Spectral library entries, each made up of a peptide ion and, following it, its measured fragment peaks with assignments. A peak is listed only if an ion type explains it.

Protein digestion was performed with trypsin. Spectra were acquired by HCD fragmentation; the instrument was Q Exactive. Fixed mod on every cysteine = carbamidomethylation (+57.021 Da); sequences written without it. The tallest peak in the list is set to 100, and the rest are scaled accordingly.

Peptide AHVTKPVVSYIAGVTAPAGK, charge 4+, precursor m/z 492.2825
372.224 ... 100 y4 / 209.104 ... 55 b2 / 544.310 ... 35 y6 / 204.135 ... 35 y2 /
136.076 ... 27 imm Y / 308.172 ... 23 b3 / 275.171 ... 19 y3 / 169.097 ... 17 internal AP /
443.262 ... 17 y5 / 145.097 ... 16 internal TA-CO / 141.102 ... 13 internal AP-CO / 169.134 ... 12 internal PV-CO /
226.119 ... 11 internal PAG / 223.108 ... 11 internal SY-CO / 186.124 ... 10 y2-H2O / 197.129 ... 10 internal PV /
147.113 ... 10 y1 / 201.124 ... 10 internal VT / 354.213 ... 10 y4-H2O / 186.616 ... 9 y4(2+) /
700.398 ... 9 y8 / 173.092 ... 9 internal TA / 187.107 ... 8 y2-NH3 / 541.805 ... 7 b10(2+) /
409.219 ... 7 b4 / 240.134 ... 7 internal APA / 251.103 ... 7 internal SY / 226.154 ... 6 internal KP /
181.110 ... 6 a2 / 355.196 ... 6 y4-NH3 / 532.799 ... 5 b10-H2O(2+) / 183.113 ... 5 internal VT-H2O /
185.129 ... 5 internal IA / 155.081 ... 4 internal TA-H2O / 391.208 ... 4 b4-H2O / 277.155 ... 4 internal YI /
296.197 ... 4 internal PVV / 157.133 ... 4 internal IA-CO
Chance of being right: 99%

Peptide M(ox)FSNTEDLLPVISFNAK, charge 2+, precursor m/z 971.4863
875.499 ... 100 y8 / 267.116 ... 81 a2 / 566.293 ... 58 y5 / 295.111 ... 56 b2 /
201.124 ... 31 y2-NH3 / 231.113 ... 30 b2-CH4SO / 679.379 ... 28 y6 / 332.194 ... 24 y3 /
200.139 ... 24 y2-H2O / 988.585 ... 21 y9 / 310.212 ... 20 internal LPV / 479.265 ... 19 y4 /
382.142 ... 16 b3 / 218.150 ... 16 y2 / 315.167 ... 15 y3-NH3 / 858.476 ... 15 y8-NH3 /
147.113 ... 13 y1 / 420.187 ... 12 internal SFNA / 318.144 ... 11 b3-CH4SO
Chance of being right: 99%

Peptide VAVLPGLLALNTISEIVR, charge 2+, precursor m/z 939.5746
270.181 ... 100 b3 / 1495.884 ... 89 y14 / 171.113 ... 85 b2 / 268.165 ... 56 internal LPG /
1115.642 ... 45 y10 / 1044.606 ... 41 y9 / 931.521 ... 37 y8 / 1228.728 ... 35 y11 /
155.082 ... 23 internal PG / 381.250 ... 23 internal AVLP / 452.284 ... 20 internal PGLLA / 143.118 ... 17 a2 /
175.119 ... 16 y1 / 603.348 ... 14 y5 / 817.474 ... 14 y7 / 1398.830 ... 12 y13 /
284.197 ... 12 internal AVL / 387.271 ... 10 y3 / 748.449 ... 9 y14(2+) / 355.270 ... 9 a4 /
185.165 ... 9 internal VL-CO / 565.370 ... 8 internal PGLLAL / 716.428 ... 7 y6 / 213.159 ... 7 internal VL /
383.264 ... 7 b4 / 367.235 ... 7 internal VLPG / 1478.855 ... 6 y14-NH3 / 650.422 ... 6 b7 /
1341.809 ... 6 y12 / 914.490 ... 5 y8-NH3 / 274.187 ... 5 y2 / 516.313 ... 5 y4 /
211.144 ... 4 internal LP / 480.317 ... 4 b5 / 183.149 ... 4 internal LP-CO / 1098.618 ... 3 y10-NH3 /
355.232 ... 3 internal GLLA
Chance of being right: 99%